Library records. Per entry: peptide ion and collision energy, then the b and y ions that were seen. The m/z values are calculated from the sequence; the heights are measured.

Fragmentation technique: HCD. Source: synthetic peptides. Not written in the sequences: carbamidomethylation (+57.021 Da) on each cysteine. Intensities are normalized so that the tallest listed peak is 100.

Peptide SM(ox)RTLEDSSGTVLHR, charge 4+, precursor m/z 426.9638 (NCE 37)
156.59;4 [y2^2+]
175.12;100 [y1]
196.09;4 [b3^2+]
213.13;5 [y3^2+]
246.62;5 [b4^2+]
262.67;4 [y4^2+]
312.18;59 [y2]
341.70;6 [y6^2+]
385.22;4 [y7^2+]
391.18;11 [b3]
425.19;5 [b7^2+]
425.26;95 [y3]
428.74;4 [y8^2+]
492.22;19 [b4]
524.33;43 [y4]
605.31;17 [b5]
625.38;19 [y5]
682.40;40 [y6]
734.35;4 [b6]
769.43;24 [y7]
856.46;11 [y8]

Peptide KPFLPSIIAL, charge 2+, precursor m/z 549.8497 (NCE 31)
132.10;23 [y1]
203.14;44 [y2]
486.31;13 [b4]
670.39;14 [b6]
783.48;100 [b7]
896.56;40 [b8]
967.60;13 [b9]

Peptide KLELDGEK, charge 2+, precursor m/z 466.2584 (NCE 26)
147.11;48 [y1]
242.19;8 [b2]
333.18;38 [y3]
371.23;6 [b3]
448.20;16 [y4]
561.29;19 [y5]
599.34;19 [b5]
690.33;78 [y6]
785.40;31 [b7]
803.41;100 [y7]

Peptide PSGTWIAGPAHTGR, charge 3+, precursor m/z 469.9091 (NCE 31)
175.12;14 [y1]
185.09;11 [b2]
232.14;5 [y2]
235.63;5 [y4^2+]
242.11;7 [b3]
319.67;12 [y6^2+]
333.19;9 [y3]
343.16;4 [b4]
348.18;22 [y7^2+]
383.70;14 [y8^2+]
440.24;6 [y9^2+]
470.25;100 [y4]
529.24;11 [b5]
533.28;6 [y10^2+]
541.28;10 [y5]
612.32;6 [y12^2+]
638.34;17 [y6]
642.32;6 [b6]
655.83;11 [y13^2+]
695.36;33 [y7]
766.40;39 [y8]
770.38;4 [b8]
879.48;9 [y9]

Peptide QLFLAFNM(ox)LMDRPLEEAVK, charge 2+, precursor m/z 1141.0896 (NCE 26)
147.11;20 [y1]
242.15;54 [b2]
246.18;60 [y2]
317.22;32 [y3]
389.22;80 [b3]
446.26;80 [y4]
573.34;16 [b5]
785.44;48 [y7]
941.54;98 [y8]
982.98;27 [b16^2+]
1018.50;100 [b17^2+]
1020.52;29 [y17^2+]
1068.04;55 [b18^2+]

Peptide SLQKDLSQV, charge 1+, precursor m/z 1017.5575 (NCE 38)
201.12;74 [b2]
246.14;12 [y2]
329.18;45 [b3]
572.30;100 [b5]
689.38;25 [y6]
772.42;15 [b7]

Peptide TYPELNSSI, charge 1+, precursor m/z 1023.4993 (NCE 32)
219.13;8 [y2]
265.12;21 [b2]
306.17;9 [y3]
362.17;8 [b3]
420.21;9 [y4]
491.21;13 [b4]
533.29;14 [y5]
604.30;10 [b5]
718.34;5 [b6]
759.39;100 [y7]
922.45;4 [y8]

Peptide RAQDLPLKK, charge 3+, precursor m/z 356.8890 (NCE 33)
147.11;7 [y1]
178.61;3 [b3^2+]
228.15;11 [b2]
236.12;1 [b4^2+]
243.18;7 [y4^2+]
275.21;18 [y2]
299.72;1 [y5^2+]
356.20;16 [b3]
388.29;8 [y3]
471.23;100 [b4]
485.34;21 [y4]
584.32;5 [b5]
598.43;1 [y5]

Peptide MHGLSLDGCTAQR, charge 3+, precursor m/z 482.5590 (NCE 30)
175.12;37 [y1]
269.11;24 [b2]
303.18;23 [y2]
318.15;6 [y5^2+]
326.13;17 [b3]
374.21;57 [y3]
439.21;17 [b4]
475.26;100 [y4]
526.24;46 [b5]
635.29;33 [y5]
639.33;33 [b6]
692.31;32 [y6]
754.36;17 [b7]
807.34;29 [y7]
811.38;17 [b8]